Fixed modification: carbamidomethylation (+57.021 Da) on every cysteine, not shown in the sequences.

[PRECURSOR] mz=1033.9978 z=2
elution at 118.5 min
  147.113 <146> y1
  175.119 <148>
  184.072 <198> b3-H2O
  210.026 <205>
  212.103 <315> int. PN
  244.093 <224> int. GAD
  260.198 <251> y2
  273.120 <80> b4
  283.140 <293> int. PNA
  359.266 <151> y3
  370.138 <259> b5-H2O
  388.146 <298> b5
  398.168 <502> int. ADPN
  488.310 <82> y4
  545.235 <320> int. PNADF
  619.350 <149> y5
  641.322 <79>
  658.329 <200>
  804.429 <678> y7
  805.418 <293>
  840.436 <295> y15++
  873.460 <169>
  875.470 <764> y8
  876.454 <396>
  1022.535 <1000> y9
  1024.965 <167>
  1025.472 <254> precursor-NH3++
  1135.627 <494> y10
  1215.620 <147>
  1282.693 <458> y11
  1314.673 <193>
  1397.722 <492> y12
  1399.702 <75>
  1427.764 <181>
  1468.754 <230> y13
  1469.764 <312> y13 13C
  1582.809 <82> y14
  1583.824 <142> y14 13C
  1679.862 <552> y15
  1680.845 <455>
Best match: GSGADPNADFLFAGQMEVLK
Confidence: 99%
Next best: none found
Modifications: none
Elemental formula: C91H139N23O30S
Monoisotopic mass: 2065.9779 Da
Explained intensity: 77%
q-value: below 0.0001
Neutral mass: 2065.981 Da
Stretches of unproven order: G1-A4, G14-Q15

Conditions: Digested with trypsin. Data acquired on Q Exactive.